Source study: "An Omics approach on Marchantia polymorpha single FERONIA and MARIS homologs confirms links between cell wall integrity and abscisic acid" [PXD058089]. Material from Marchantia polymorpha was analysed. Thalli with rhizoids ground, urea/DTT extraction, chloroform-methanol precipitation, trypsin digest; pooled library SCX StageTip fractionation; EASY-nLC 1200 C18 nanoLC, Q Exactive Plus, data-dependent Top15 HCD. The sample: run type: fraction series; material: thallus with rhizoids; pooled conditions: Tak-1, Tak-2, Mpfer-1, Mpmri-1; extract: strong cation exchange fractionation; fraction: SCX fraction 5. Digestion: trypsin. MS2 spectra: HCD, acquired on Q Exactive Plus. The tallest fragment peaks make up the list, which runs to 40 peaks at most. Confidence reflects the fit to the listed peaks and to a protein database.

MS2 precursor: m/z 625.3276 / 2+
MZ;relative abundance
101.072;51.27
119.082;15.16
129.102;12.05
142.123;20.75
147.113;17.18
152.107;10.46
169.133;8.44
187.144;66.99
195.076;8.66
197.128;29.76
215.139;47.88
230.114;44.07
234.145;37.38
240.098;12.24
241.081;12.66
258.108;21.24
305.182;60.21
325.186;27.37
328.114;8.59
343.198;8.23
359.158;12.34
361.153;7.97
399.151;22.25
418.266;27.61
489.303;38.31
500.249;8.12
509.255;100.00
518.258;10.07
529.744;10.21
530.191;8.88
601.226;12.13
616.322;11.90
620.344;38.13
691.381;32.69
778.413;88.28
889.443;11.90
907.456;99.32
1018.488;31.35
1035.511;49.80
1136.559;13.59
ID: LTQESAMAIASK
Match confidence: 0.99
Mods: none | Chemical formula: C52H92N14O19S | Precursor error: +1.8 ppm | Cleavages seen: 11 of 11 | From protein: Uncharacterized protein (AXG93_1712s1150, A0A176VYW6) | Protein positions: 606-617 | Order taken from the database: none
Assignments: y10-H2O^2+ (509.26), y9 (907.46), y8 (778.41), a2 (187.14), y3 (305.18), Imm-Q (101.07), y10 (1035.51), b2 (215.14), int TQ (230.11), y5 (489.30), y6 (620.34), y2 (234.15), y7 (691.38), y10-NH3 (1018.49), b2-H2O (197.13), y4 (418.27), b3-H2O (325.19), int QE (258.11), y1 (147.11), y11 (1136.56), int TQE (359.16), int QE-H2O (240.10), y1-H2O (129.10), y9-H2O (889.44), p-H2O^2+ (616.32), y10^2+ (518.26), b3 (343.20), int SAMA (361.15)